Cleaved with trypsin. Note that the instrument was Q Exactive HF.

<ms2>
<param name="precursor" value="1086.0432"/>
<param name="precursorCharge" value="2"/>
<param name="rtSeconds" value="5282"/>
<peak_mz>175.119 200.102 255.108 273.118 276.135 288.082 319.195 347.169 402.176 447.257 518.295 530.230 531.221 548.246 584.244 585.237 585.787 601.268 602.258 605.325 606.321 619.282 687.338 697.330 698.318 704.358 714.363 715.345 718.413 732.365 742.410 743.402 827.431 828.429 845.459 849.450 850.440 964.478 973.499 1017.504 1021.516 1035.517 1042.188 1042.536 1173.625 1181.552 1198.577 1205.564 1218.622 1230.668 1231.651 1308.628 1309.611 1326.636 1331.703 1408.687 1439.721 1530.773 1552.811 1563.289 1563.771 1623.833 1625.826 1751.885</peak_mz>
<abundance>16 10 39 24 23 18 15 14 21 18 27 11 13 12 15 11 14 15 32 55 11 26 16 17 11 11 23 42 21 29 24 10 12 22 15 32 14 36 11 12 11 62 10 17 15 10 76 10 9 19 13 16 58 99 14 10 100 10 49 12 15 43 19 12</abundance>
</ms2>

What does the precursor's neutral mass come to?
The calculation (m/z − 1.00728) × 2 returns 2170.072 Da.

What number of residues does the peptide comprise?
Residue count: 20.

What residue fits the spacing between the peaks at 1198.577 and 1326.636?
Gap 128.059: glutamine (Q), residue mass 128.059.

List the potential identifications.
* NGTFQALIQYADMLSAQTAK: confident

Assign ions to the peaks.
1439.721 → y13
1326.636 → y12
1198.577 → y11
1035.517 → y10
1309.611 → y12-17
605.325 → y6
1552.811 → y14
1623.833 → y15
715.345 → b7-17
255.108 → b3-18
964.478 → y9
849.450 → y8
602.258 → b6-17
732.365 → b7
518.295 → y5
619.282 → b6
273.118 → b3
714.363 → b7-18
276.135 → internal FQ
828.429 → b8-17
718.413 → y7
402.176 → b4-18
447.257 → y4
1308.628 → y12-18
601.268 → b6-18
845.459 → b8
319.195 → y3
347.169 → internal FQA
531.221 → b5-17
548.246 → b5
827.431 → b8-18
1751.885 → y16
1017.504 → y10-18
530.230 → b5-18
973.499 → b9
200.102 → internal QA
1181.552 → y11-17

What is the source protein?
RRM domain-containing protein (A0A7M7H7S5), residues 234 to 253; number of other genes with the same peptide: 14.